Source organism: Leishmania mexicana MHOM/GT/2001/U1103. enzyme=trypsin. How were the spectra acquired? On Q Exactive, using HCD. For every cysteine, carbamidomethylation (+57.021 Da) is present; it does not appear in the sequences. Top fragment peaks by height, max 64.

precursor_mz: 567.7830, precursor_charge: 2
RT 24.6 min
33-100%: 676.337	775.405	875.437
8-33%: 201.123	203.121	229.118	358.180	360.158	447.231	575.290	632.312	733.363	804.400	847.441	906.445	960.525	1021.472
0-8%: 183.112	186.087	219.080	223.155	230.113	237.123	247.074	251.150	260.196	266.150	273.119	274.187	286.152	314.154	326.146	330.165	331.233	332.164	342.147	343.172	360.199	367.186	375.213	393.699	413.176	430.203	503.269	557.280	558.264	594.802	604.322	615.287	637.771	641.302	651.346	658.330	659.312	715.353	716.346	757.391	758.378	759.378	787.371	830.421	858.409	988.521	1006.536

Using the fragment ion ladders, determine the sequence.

Precursor m/z = 567.7830, charge = 2+, neutral mass = 1133.551 Da.

y series, C-terminal end first, starting from the mass of water plus a proton (19.018):
y(n) 360.199: +341.181 = a gap that this step does not resolve
y(n) 447.231: +87.032 = S
y(n) 575.290: +128.059 = Q
y(n) 676.337: +101.047 = T
y(n) 775.405: +99.068 = V
y(n) 906.445: +131.040 = M
y(n) 1021.472: +115.027 = D
Beyond the last y ion, up to the whole peptide (MH+): 113.09 = L/I

b series, N-terminal end first, starting from the mass of a proton (1.007):
b2 229.118: +228.111 = possibly D + L/I, or E + V, or M + P (order not shown)
b3 360.158: +131.040 = M

These singly charged ions give only part of the sequence: LDMVTQS{341.181}. Mass does not tell L from I, so L stands for either.

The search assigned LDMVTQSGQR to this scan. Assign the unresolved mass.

341.181: GQR, 341.181 by calculation
Peptide mass: 1133.550 Da (calculated).

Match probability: 0.99
Matched peaks: 360.199: y(3) +GQR, 447.231: y(4) +S, 575.290: y(5) +Q, 676.337: y(6) +T, 775.405: y(7) +V, 906.445: y(8) +M, 1021.472: y(9) +D, 229.118: b(2) +LD, 360.158: b(3) +M, 286.152: y(2)-NH3, 343.172: y(3)-NH3, 430.203: y(4)-NH3, 557.280: y(5)-H2O, 558.264: y(5)-NH3, 658.330: y(6)-H2O, 659.312: y(6)-NH3, 757.391: y(7)-H2O, 758.378: y(7)-NH3, 342.147: b(3)-H2O, 201.123: a(2), 332.164: a(3), 186.087: internal-GQ, 219.080: internal-DM-CO, 230.113: internal-TQ, 247.074: internal-DM, 273.119: internal-QSG
Likely co-fragmented peptide: RAFQETAALK (2+, m/z 567.82): 260.196: y(2), 331.233: y(3), 375.213: b(3), 503.269: b(4), 632.312: b(5), 733.363: b(6), 804.400: b(7), 875.437: b(8), 988.521: b(9)